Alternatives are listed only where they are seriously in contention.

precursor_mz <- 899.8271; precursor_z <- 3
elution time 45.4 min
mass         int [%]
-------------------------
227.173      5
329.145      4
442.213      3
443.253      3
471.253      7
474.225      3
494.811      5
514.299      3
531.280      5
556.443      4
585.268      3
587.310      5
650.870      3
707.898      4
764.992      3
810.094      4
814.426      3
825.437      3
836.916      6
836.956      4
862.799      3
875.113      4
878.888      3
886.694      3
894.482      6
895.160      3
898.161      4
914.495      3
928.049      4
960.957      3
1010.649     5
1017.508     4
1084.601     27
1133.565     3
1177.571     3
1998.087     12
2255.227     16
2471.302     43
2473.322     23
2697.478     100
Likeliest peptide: IISESGLNVIAANDLSDGAEKIVAAVK (high)
Modified residues: none | Elemental formula: C117H201N31O41 | Precursor error: -0.1 ppm | Cleavages seen: 7 of 26 | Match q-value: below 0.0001 | Protein match: Succinate--CoA ligase [ADP-forming] subunit beta (sucC, B8GYZ1) | Organism: Caulobacter vibrioides | Order taken from the database: S3-E4, V9-D14, L15-K27
What each peak is: 227.17 (b2); 443.25 (b4); 587.31 (b6); 650.87 (y13^2+); 814.43 (b8); 1084.60 (y22^2+); 1998.09 (y20); 2255.23 (y23); 2471.30 (y25); 2697.48 (precursor)

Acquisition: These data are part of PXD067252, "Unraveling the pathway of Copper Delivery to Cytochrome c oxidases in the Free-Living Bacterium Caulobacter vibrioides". The sample comes from Caulobacter vibrioides NA1000. Sample conditions: strain: NA1000; material: whole cells. Digestion was done with trypsin. Run on timsTOF Pro.